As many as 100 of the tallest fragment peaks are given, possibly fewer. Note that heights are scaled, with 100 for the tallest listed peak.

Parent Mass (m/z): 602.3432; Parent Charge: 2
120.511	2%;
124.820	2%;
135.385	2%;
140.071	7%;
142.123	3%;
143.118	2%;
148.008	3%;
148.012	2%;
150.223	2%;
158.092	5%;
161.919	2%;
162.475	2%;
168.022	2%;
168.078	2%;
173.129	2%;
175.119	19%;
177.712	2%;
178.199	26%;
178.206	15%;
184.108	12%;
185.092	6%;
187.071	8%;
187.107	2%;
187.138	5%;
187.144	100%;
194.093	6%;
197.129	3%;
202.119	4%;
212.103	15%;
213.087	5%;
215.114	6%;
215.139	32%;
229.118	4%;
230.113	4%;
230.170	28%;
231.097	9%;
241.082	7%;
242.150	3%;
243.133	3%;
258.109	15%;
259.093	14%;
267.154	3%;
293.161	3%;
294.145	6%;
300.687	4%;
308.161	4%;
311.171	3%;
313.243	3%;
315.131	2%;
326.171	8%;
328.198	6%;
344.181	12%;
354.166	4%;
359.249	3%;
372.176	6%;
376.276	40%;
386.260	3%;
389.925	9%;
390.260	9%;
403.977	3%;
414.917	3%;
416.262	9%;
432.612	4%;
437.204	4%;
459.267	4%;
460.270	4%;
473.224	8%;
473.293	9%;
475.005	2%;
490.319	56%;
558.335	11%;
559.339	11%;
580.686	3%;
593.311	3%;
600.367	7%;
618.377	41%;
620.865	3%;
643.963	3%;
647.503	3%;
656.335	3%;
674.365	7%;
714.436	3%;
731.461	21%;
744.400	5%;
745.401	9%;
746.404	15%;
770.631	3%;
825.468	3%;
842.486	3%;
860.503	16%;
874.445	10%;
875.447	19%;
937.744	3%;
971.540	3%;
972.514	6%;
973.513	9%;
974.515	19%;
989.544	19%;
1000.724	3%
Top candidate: TIEELQNK[TMT6plex] (secure)
Error: +0.7 ppm
Matched intensity: 52%
Backbone bonds with an ion: 6 of 7
Protein: Keratin, type I cytoskeletal 17 (KRT17, Q04695)
Position in protein: 137-144
Taxon: Homo sapiens
Neutral mass: 1202.672 Da
Order not fixed by the main ion series: T1-I2
Peak identities: a2 (187.144), b2-H2O (197.129), b2 (215.139), intact tag (230.170), internal EE-CO (231.097), internal EE-H2O (241.082), internal LQ (242.150), internal IE (243.133), internal EE (259.093), b3-H2O (326.171), b3 (344.181), internal IEE-H2O (354.166), y1-NH3 (359.249), internal IEE (372.176), y1 (376.276), b4 (473.224), y2-NH3 (473.293), y2 (490.319), y3-H2O (600.367), y3 (618.377), y4-NH3 (714.436), y4 (731.461), y5-H2O (842.486), y5 (860.503), y6-H2O (971.540), y6-NH3 (972.514), y6 (989.544)

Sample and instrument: This sample is of Mus musculus origin. Recorded for this sample: run type: fraction series; material: liver; genotype: Hlcs floxed; time: 24 h fasted; tmt mix: eGFP-injected control and iCre-injected Hlcs liver knockout; fraction: 10. The protease used was trypsin. MS instrument: Orbitrap Fusion Lumos | fragmentation: HCD.